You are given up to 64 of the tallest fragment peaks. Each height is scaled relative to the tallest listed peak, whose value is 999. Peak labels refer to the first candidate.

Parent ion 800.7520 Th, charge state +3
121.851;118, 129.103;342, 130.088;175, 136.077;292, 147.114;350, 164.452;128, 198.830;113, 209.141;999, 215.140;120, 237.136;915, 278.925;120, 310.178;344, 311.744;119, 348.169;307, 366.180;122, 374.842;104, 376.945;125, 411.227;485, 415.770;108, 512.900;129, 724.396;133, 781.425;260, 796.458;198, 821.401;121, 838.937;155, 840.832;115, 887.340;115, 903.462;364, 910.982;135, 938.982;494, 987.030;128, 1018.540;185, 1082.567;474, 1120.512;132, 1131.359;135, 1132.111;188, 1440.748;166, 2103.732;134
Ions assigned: 129.103 y1-H2O, 130.088 y1-NH3, 136.077 imm. Y, 147.114 y1, 209.141 a2, 215.140 int. TL, 237.136 b2, 310.178 y2, 366.180 b3, 411.227 y3, 724.396 y6, 781.425 b14++, 838.937 b15++, 903.462 b16++, 910.982 y16++, 938.982 b17++, 1082.567 y19++, 1132.111 y20++
Best match: HVETLDDGQLRALLDEAITYK [0.99]
Share of listed intensity explained: 69%; Observed mass: 2399.234 Da

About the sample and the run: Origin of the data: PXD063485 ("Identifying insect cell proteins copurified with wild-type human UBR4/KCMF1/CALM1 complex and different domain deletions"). organism=Trichoplusia ni. Experimental condition: strain: High Five cells; material: purified recombinant human UBR4/KCMF1/CALM1 complex with copurified insect proteins; extract: HisTrap affinity and size-exclusion purification. Proteins were subjected to digestion with trypsin. MS instrument: Orbitrap Exploris 480 | fragmentation: HCD.